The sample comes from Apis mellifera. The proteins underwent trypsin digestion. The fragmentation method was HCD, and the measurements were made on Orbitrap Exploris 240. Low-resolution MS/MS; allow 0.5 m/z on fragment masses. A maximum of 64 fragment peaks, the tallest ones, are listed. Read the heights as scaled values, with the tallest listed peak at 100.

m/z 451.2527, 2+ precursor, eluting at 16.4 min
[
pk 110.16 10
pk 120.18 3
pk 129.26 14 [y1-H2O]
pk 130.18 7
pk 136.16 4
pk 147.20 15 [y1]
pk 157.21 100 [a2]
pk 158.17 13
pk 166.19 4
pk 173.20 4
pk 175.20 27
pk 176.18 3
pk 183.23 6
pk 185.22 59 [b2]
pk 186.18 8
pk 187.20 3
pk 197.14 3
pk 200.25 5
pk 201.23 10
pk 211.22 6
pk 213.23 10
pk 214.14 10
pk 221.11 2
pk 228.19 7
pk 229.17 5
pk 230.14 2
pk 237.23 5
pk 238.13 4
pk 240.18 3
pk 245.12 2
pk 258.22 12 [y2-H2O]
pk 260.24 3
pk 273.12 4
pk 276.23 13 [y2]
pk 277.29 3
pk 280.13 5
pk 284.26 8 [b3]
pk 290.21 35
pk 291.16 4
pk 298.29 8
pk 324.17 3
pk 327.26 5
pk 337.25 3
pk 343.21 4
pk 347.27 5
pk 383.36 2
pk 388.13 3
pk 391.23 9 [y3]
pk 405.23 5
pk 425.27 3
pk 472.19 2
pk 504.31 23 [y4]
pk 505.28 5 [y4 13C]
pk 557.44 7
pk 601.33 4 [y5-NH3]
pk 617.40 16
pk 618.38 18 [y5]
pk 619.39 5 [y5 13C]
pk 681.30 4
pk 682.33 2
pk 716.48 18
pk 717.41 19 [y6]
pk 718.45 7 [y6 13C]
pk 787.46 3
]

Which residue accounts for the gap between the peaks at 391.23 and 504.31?
gap=113.08; residue=leucine or isoleucine (L/I); residue mass=113.08

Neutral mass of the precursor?
The value is 900.491 Da, the product of (m/z − 1.00728) and 2.

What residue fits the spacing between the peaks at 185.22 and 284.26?
A residue mass of 99.07, that of valine (V), matches the observed gap of 99.04.

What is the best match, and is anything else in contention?
ALVNLDEK
Reliability: 99%

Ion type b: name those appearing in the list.
b2 and b3.